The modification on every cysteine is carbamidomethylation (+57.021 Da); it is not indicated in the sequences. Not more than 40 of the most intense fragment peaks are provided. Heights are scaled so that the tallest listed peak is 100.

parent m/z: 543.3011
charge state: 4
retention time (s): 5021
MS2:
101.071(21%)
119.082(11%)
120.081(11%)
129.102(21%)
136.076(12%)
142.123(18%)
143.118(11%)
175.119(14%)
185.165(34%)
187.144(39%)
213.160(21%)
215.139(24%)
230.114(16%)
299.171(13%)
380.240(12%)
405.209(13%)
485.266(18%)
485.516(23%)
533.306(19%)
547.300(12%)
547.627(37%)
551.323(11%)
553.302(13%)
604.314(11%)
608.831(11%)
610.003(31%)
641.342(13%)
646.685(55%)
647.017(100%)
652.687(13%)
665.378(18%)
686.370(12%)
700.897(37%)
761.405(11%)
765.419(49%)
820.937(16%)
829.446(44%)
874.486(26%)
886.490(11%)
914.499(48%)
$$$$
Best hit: LTQGLQEALDRADLLKTER
Est. probability: 0.99
Other possibilities: none
Modified residues: none; Chemical formula: C92H160N28O32; Theoretical neutral mass: 2169.1753 Da; Mass error: -0.0 ppm; Intensity explained: 51%; Bonds covered: 13 of 18
Peak labels: y1 at 175.119 | y3 at 405.209 | y4 at 533.306 | y6 2+ at 380.240 | y9 2+ at 551.323 | y10 2+ at 608.831 | y11 2+ at 665.378 | y12 2+ at 700.897 | y13 2+ at 765.419 | y14 2+ at 829.446 | y14 3+ at 553.302 | y16 2+ at 914.499 | y16 3+ at 610.003 | y17 3+ at 652.687 | y18 3+ at 686.370 | b2 at 215.139 | y14-NH3 2+ at 820.937 | a2 at 187.144 | int(TQ) at 230.114 | int(QGL) at 299.171 | imm. Q at 101.071

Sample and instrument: Sample organism: Homo sapiens. Sample details: material: cultured breast cancer cells; fraction: 01. Proteins were proteolysed with trypsin. The method of fragmentation was HCD.